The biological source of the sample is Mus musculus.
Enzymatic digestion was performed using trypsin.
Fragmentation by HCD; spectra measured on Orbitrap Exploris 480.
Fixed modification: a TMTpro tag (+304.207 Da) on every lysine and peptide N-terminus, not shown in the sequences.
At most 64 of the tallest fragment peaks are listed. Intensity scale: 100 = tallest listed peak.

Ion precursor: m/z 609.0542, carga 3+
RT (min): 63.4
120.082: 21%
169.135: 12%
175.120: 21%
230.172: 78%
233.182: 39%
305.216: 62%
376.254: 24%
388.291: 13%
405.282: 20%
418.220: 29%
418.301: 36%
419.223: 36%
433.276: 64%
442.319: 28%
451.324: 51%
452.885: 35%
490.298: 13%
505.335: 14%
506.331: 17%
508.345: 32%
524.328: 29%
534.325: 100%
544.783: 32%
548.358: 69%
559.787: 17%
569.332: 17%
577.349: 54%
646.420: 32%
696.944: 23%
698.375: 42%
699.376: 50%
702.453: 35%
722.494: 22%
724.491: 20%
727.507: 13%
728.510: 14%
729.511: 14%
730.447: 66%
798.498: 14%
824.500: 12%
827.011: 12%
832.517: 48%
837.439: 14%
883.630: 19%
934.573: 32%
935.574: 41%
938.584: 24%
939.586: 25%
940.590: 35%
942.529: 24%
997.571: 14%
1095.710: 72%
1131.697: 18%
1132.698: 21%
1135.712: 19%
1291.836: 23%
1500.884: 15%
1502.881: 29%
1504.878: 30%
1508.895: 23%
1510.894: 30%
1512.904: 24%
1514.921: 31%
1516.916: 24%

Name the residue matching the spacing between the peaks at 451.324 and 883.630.
A difference of 432.306 is observed; it matches lysine (K) with a TMTpro tag, residue mass 432.302.

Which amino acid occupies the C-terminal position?
Lysine, K.

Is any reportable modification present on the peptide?
Nope.

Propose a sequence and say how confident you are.
QTPVPDKK
Confidence: fairly confident

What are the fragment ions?
534.325	b2+
1095.710	y4+
548.358	y4++
730.447	b4+
433.276	b1+
305.216	intact tag
451.324	y1+
702.453	a4+
646.420	y6++
442.319	y2++
942.529	b6+
696.944	y7++
1291.836	y6+
405.282	a1+
883.630	y2+
506.331	a2+

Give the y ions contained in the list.
y1, y2, y4, y6 and y7.

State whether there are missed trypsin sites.
The count is 1, after K7.

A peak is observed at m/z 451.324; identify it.
The peak at m/z 451.324 is the ion y1+, which here means the last residue (K), charge 1+.